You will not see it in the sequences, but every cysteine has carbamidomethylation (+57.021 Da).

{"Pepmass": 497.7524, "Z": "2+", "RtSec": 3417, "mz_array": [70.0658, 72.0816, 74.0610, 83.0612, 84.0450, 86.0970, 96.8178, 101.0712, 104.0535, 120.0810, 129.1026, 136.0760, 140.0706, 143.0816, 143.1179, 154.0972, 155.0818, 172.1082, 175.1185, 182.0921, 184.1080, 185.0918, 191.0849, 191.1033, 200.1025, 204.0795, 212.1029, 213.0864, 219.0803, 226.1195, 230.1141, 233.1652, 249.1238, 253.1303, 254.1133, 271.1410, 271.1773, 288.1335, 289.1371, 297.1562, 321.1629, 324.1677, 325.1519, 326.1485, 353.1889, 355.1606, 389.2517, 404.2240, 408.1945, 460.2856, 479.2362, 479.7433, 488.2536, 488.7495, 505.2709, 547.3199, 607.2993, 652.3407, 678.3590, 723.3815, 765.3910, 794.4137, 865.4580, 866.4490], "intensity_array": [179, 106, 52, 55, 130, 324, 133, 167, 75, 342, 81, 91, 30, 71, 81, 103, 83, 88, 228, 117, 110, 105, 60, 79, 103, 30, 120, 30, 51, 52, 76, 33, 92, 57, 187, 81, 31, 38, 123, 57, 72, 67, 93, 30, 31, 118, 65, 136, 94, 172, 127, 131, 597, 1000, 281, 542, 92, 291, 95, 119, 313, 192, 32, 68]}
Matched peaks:
y1+ +R	175.1185
y3+ +TI	389.2517
y4+ +A	460.2856
y5+ +S	547.3199
y6+ +M	678.3590
y7+ +S	765.3910
y8+ +T	866.4490
b2+ +QT	230.1141
y2-NH3+	271.1773
b2-H2O+	212.1029
b2-NH3+	213.0864
a1+	101.0712
prec-H2O++	488.7495
imm(T)	74.0610
imm(Q-NH3)	84.0450
imm(L/I)	86.0970
imm(M)	104.0535
Proposed sequence: QTSMSATIR
Reliability: confident, 99%
Other contenders: n/a
Mods: none; Calculated mass: 993.4913 Da; Precursor mass error: -1.1 ppm; Bond coverage: 7 of 8; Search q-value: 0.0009; Peptide ends: one end was not made by the enzyme; Order taken from the database: T7-I8

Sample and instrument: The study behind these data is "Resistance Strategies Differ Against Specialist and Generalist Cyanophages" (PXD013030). Recorded for this sample: organism: Synechococcus; treatment: cyanophage infection. Cleavage enzyme: trypsin. Instrument: Q Exactive (fragmentation by HCD).